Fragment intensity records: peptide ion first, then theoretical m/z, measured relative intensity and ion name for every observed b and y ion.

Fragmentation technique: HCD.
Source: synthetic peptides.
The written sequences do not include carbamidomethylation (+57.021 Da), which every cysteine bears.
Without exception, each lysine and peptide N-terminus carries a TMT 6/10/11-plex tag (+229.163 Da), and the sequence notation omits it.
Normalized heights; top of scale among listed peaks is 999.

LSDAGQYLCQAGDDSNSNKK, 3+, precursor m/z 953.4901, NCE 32
343.254 210 b1
367.270 70 y2^2
376.276 230 y1
424.292 30 y3^2
430.286 100 b2
467.808 100 y4^2
524.829 80 y5^2
545.313 649 b3
568.345 999 y6^2
616.350 160 b4
625.859 639 y7^2
673.372 100 b5
683.372 70 y8^2
711.883 230 y9^2
733.534 60 y2
747.402 210 y10^2
801.430 500 b6
811.431 110 y11^2
847.577 60 y3
891.446 300 y12^2
964.494 430 b7
1029.520 160 y14^2
1048.651 70 y5
1077.578 330 b8
1093.549 70 y15^2
1122.060 160 y16^2
1135.684 110 y6
1157.578 480 y17^2
1215.092 70 y18^2
1237.608 120 b9
1242.097 100 b19^2
1258.608 230 y19^2
1422.759 240 y9
1436.704 70 b11
1493.796 160 y10
1608.753 140 b13
1621.855 40 y11
1723.780 150 b14
1781.885 50 y12

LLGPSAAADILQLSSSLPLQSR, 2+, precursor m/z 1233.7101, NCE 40
175.119 110 y1
262.151 50 y2
343.254 999 b1
390.210 40 y3
456.338 539 b2
503.294 20 y4
513.360 340 b3
600.346 320 y5
610.413 10 b4
697.445 160 b5
713.430 90 y6
768.482 180 b6
800.462 80 y7
839.519 160 b7
887.495 80 y8
910.556 80 b8
974.527 170 y9
1025.583 480 b9
1087.611 140 y10
1138.667 160 b10
1215.669 140 y11
1251.751 110 b11
1328.753 160 y12
1379.810 80 b12
1441.837 460 y13
1492.894 30 b13
1556.864 110 y14
1579.926 20 b14
1627.901 110 y15
1698.938 120 y16
1753.990 10 b16
1769.976 60 y17
1857.008 30 y18
1867.074 10 b17
1954.060 120 y19

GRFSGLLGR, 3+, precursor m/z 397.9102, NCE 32
173.116 40 y3^2
175.119 480 y1
222.150 340 b2^2
229.658 40 y4^2
232.140 380 y2
287.192 60 b1
295.684 70 b3^2
339.200 40 b4^2
345.224 999 y3
367.711 250 b5^2
424.253 649 b6^2
458.309 340 y4
480.795 420 b7^2
509.306 450 b8^2
515.330 949 y5
602.362 709 y6
734.415 50 b5
749.430 420 y7
847.499 180 b6

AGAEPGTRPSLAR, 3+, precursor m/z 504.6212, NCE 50
175.119 999 y1
246.156 130 y2
272.166 40 y5^2
301.207 300 b1
358.229 839 b2
359.240 180 y3
400.741 10 y7^2
429.266 929 b3
446.272 170 y4
477.778 110 y9^2
485.269 30 b8^2
533.796 10 b9^2
543.325 619 y5
558.308 599 b4
577.312 30 b10^2
577.817 10 y11^2
606.328 10 y12^2
655.361 50 b5
712.383 60 b6
813.430 20 b7
1083.591 10 y10